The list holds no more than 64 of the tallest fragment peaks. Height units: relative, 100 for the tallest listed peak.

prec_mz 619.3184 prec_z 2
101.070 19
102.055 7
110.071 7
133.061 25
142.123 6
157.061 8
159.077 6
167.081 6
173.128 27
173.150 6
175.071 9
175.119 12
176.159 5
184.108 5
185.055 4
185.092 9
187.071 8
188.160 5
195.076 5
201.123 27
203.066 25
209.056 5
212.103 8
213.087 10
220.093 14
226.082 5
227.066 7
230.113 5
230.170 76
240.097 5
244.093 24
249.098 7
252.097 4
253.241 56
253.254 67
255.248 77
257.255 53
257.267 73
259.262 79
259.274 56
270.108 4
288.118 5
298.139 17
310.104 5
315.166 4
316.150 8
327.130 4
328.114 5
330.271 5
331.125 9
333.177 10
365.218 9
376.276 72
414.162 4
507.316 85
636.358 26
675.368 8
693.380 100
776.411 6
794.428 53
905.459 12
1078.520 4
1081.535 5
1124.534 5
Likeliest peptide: LSDQTGEMK[TMT6plex] (99%)
Mods: a TMT 6/10/11-plex tag on K9 | Theoretical neutral mass: 1236.6223 Da | Precursor error: -0.0 ppm | Cleavages seen: 8 of 8 | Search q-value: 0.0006 | Protein match: Actin-modulator (MGAL_10B052904, A0A8B6HHG6) | Protein positions: 281-289 | Protein's organism: Mytilus galloprovincialis | Residues the ladder does not order: none
What each peak is: 376.276 y1 +K[TMT6plex]; 507.316 y2 +M; 636.358 y3 +E; 693.380 y4 +G; 794.428 y5 +T; 1124.534 y8 +SDQ; 201.123 b2 +LS; 316.150 b3 +D; 675.368 y4-H2O; 776.411 y5-H2O; 905.459 y6-NH3; 298.139 b3-H2O; 173.128 a2; 270.108 int TGE-H2O; 288.118 int TGE; 331.125 int SDQ; 101.070 Imm-Q; 102.055 Imm-E; 230.170 tag ion

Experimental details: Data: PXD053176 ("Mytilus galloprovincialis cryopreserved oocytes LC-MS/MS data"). This one is from Mytilus galloprovincialis. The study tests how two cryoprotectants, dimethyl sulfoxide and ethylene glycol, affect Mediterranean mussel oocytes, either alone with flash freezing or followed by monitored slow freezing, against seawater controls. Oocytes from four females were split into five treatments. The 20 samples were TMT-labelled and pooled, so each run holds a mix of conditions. Conditions of this sample: material: oocytes; multiplexed conditions: seawater control, DMSO 1.5 M, ethylene glycol 1.5 M, each cryoprotectant with flash freezing or monitored slow freezing; fraction: 1. Proteolytic enzyme: trypsin. MS used: LTQ Orbitrap Elite.